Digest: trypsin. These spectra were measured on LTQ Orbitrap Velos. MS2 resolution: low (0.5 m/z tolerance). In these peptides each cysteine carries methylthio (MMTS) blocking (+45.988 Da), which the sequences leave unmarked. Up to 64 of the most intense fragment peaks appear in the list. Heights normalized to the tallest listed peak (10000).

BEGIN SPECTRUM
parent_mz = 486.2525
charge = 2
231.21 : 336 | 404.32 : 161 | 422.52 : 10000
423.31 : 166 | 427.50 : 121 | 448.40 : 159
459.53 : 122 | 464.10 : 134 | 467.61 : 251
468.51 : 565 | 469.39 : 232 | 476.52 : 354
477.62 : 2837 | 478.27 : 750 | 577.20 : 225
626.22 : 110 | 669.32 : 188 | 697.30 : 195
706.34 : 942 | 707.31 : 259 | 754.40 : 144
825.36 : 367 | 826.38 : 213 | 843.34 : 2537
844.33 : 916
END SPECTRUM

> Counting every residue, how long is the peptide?
Its length is 8 residues.

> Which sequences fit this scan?
KHEEMVAK 0.99

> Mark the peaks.
m/z 577.20: y5
m/z 706.34: y6
m/z 843.34: y7
m/z 422.52: y7^2
m/z 754.40: b6
m/z 707.31: y6 isotope
m/z 844.33: y7 isotope

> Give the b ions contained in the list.
b6.

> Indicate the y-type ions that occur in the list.
y5, y6 and y7.

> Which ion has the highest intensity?
That's y7^2 at m/z 422.52, in other words the last 7 residues (HEEMVAK), charge 2+.

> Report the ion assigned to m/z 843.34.
m/z: 843.34 | Ion: y7 | Description: the last 7 residues (HEEMVAK), charge 1+